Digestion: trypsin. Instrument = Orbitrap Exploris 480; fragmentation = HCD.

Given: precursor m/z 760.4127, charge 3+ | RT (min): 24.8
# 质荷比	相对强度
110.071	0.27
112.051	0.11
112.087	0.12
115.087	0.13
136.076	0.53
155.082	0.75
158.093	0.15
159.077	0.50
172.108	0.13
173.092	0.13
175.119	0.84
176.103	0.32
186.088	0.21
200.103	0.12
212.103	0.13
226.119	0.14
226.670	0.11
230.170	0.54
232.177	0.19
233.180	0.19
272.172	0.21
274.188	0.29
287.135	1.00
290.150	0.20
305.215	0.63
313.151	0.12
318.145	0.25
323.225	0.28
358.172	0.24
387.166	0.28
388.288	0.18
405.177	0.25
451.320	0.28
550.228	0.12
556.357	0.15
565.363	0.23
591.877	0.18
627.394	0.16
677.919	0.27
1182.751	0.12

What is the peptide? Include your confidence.
TGQAPGYSYTAANK[+304.2071]NK[+304.2071] [confident, 99%]

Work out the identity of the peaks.
136.08 -> immonium Y, 159.08 -> b2, 226.12 -> int APG, 287.14 -> b3, 305.22 -> tag ion, 318.15 -> int PGY, 358.17 -> b4, 405.18 -> int PGYS, 451.32 -> y1, 556.36 -> y4(2+), 565.36 -> y2, 591.88 -> y5(2+), 627.39 -> y6(2+), 677.92 -> y7(2+), 1182.75 -> y5

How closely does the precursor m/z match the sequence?
The calculated value is m/z 760.4140, and the resulting error is -1.8 ppm.